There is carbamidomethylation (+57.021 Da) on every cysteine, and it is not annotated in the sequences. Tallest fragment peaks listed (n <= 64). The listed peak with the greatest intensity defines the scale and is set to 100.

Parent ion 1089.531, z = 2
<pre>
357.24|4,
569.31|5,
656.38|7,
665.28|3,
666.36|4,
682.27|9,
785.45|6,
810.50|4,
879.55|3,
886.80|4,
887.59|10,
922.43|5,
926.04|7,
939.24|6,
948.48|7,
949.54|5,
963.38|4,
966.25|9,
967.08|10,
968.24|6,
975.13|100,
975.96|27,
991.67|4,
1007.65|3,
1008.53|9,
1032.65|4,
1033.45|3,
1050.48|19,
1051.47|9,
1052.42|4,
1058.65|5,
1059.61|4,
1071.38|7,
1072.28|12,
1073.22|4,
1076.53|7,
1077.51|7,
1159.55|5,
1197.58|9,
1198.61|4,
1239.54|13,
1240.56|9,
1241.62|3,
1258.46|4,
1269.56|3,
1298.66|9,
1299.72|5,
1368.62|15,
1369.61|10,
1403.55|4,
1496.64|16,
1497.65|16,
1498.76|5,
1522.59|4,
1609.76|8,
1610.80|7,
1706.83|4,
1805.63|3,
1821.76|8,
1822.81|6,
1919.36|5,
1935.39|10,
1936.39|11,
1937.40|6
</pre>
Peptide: NDPNQLQEYQYEWLLPK
Confidence: 99%
Mods: none; Elemental formula: C100H144N24O31; Calculated mass: 2177.0429 Da; Share of listed intensity explained: 53%; Bonds covered: 11 of 16; Measured neutral mass: 2177.047 Da; Residues the ladder does not order: P3-Q5, W13-L14, L15-K17
Peak assignments: 357.24: y3, 569.31: b5, 656.38: y5, 665.28: b6-NH3, 682.27: b6, 785.45: y6, 922.43: b8-NH3, 939.24: b8, 948.48: y7, 949.54: y7 isotope, 975.13: y15++, 1032.65: y16++, 1058.65: y8-H2O, 1059.61: y8-H2O isotope, 1076.53: y8, 1239.54: y9, 1240.56: y9 isotope, 1368.62: y10, 1369.61: y10 isotope, 1496.64: y11, 1497.65: y11 isotope, 1522.59: b12, 1609.76: y12, 1610.80: y12 isotope, 1821.76: b14, 1822.81: b14 isotope

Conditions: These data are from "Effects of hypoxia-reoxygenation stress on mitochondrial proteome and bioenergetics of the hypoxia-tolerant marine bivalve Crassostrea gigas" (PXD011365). Organism: Magallana gigas. Experimental condition: material: gill mitochondria; extract: phosphoprotein-enriched mitochondrial proteins. Cleavage enzyme: trypsin. Low-resolution MS/MS; allow 0.5 m/z on fragment masses.